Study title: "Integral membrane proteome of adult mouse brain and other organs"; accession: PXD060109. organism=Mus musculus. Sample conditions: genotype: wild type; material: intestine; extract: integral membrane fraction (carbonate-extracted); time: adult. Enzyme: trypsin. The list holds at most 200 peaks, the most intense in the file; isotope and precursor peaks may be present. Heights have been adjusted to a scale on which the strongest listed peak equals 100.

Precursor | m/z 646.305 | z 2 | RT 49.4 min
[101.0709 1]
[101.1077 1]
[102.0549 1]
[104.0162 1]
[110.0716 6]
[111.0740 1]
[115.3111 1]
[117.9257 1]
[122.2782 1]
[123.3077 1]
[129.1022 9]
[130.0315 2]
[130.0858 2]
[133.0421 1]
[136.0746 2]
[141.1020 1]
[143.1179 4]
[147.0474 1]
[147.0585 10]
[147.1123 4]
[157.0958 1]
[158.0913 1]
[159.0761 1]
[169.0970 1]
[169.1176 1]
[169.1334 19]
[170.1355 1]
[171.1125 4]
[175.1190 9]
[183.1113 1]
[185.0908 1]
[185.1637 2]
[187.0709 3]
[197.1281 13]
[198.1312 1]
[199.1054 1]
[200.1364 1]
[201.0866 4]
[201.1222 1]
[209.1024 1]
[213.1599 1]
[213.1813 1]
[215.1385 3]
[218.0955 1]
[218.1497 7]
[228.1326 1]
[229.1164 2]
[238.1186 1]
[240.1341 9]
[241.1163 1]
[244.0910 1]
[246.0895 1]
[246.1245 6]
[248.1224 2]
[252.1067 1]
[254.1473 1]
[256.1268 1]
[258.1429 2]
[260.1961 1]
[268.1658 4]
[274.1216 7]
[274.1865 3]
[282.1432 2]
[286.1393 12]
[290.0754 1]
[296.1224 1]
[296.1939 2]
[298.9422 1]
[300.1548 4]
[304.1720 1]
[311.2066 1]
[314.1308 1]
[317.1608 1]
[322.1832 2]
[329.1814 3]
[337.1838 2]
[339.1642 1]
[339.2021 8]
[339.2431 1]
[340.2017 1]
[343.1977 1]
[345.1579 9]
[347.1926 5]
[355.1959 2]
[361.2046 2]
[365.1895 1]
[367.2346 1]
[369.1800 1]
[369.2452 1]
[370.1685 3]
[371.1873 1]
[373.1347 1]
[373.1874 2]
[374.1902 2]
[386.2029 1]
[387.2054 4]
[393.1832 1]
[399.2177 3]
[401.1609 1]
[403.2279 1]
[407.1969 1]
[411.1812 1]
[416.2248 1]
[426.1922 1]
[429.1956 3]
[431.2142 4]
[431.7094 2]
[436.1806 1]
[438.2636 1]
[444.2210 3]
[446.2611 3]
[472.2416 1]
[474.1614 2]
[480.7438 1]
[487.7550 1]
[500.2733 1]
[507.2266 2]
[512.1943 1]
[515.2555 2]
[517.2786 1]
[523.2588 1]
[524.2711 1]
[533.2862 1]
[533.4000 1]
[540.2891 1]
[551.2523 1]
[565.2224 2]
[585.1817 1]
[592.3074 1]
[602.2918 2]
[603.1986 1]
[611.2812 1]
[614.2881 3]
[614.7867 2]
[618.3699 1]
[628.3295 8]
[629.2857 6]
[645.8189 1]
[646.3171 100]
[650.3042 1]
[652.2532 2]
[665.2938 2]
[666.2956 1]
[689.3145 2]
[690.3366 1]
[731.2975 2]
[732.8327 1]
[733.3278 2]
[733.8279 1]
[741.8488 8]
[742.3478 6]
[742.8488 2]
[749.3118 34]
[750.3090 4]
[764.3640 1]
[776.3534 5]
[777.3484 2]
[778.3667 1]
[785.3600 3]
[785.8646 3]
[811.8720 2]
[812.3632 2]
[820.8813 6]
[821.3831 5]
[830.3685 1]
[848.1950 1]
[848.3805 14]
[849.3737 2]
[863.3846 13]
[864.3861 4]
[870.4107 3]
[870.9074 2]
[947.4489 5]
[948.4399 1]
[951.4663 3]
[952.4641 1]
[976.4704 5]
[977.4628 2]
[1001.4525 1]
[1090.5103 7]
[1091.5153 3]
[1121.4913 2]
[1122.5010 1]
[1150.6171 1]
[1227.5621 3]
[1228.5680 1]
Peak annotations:
147.1123: y1 +K
436.1806: y3 +C[Carbamidomethyl]E
565.2224: y4 +E
652.2532: y5 +S
749.3118: y6 +P
848.3805: y7 +V
947.4489: y8 +V
1121.4913: y9 +C[Propionamide]
171.1125: b2 +VA
345.1579: b3 +C[Propionamide]
444.2210: b4 +V
129.1022: y1-18
130.0858: y1-17
258.1429: y2-18
731.2975: y6-18
830.3685: y7-18
143.1179: a2
317.1608: a3
296.1224: internal PSE-18
296.1939: internal VVP
314.1308: internal PSE
373.1874: internal C[Propionamide]VV
474.1614: internal PSEC[Carbamidomethyl]
101.1077: immonium K
102.0549: immonium E
133.0421: immonium C(cam)
750.3090: y6 isotope
1122.5010: y9 isotope
Assignment: VAC[Propionamide]VVPSEC[Carbamidomethyl]EK, strong
PTMs: propionamide on C3 and carbamidomethylation on C9
Molecular formula: C53H90N14O19S2
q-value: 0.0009
Neutral mass: 1290.595 Da
Residues the ladder does not order: V1-A2, C9-E10